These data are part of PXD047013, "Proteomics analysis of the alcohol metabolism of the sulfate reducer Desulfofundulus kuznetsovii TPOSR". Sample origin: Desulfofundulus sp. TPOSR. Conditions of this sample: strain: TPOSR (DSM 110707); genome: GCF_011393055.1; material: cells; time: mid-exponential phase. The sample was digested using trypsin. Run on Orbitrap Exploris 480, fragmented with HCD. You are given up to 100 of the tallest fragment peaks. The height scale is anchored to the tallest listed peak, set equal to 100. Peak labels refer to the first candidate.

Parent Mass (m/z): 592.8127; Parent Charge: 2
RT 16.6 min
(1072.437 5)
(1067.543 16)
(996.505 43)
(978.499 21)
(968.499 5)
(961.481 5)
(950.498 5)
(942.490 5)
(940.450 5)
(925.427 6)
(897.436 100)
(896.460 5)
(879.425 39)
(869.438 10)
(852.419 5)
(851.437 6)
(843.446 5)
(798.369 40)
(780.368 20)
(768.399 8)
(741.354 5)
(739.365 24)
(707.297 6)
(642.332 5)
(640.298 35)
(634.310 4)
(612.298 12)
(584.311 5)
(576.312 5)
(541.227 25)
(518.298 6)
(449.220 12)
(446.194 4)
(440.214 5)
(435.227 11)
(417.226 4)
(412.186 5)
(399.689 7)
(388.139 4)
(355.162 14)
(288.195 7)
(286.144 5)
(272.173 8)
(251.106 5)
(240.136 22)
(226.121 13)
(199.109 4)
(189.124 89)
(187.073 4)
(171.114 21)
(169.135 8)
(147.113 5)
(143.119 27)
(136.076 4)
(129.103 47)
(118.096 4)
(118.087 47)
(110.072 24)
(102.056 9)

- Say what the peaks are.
  * 118.087 = y1
* 189.124 = y2
* 288.195 = y3
* 612.298 = b5
* 798.369 = b7
* 399.689 = b7 2+
* 897.436 = b8
* 449.220 = b8 2+
* 996.505 = b9
* 1067.543 = b10
* 171.114 = y2-H2O
* 240.136 = b2-H2O
* 879.425 = b8-H2O
* 440.214 = b8-H2O 2+
* 978.499 = b9-H2O
* 102.056 = a1
* 584.311 = a5
* 869.438 = a8
* 187.073 = internal EG
* 226.121 = internal PQ
* 286.144 = internal GEV
* 355.162 = internal PQE
* 412.186 = internal PQEG
* 541.227 = internal PQEGE
* 640.298 = internal PQEGEV

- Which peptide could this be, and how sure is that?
  #1 EKPQEGEVVAV | confident, 99%

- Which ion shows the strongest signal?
  Ion b8 is the peak at m/z 897.436: the first 8 residues (EKPQEGEV), charge 1+.

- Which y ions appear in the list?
  y1, y2 and y3.

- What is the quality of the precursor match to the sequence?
  Theory gives m/z 592.8115; the error is then +2.0 ppm.